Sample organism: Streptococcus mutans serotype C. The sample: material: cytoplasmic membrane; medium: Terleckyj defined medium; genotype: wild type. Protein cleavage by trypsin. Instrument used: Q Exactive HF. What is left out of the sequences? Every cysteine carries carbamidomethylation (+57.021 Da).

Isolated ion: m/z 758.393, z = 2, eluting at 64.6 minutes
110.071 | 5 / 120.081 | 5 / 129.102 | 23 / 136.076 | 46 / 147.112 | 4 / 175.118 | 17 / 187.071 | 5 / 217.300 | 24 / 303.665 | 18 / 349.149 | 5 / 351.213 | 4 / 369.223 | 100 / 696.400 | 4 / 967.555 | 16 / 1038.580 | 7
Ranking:
  EGYQASALIVDPPR	90%
Modifications: none | Chemical formula: C67H106N18O22 | Matched intensity: 70% | Backbone bonds with an ion: 5 of 13 | Source protein: 23S rRNA (Uracil(1939)-C(5))-methyltransferase RlmD (rlmD, A0AAX1K2N5) | Order not shown by the fragments: E1-G2, Y3-A5, S6-L8, I9-D11
Identified fragments: 136.076 = imm Y, 175.118 = y1, 187.071 = b2, 349.149 = int GYQ, 351.213 = y3-H2O, 369.223 = y3, 696.400 = y6, 967.555 = y9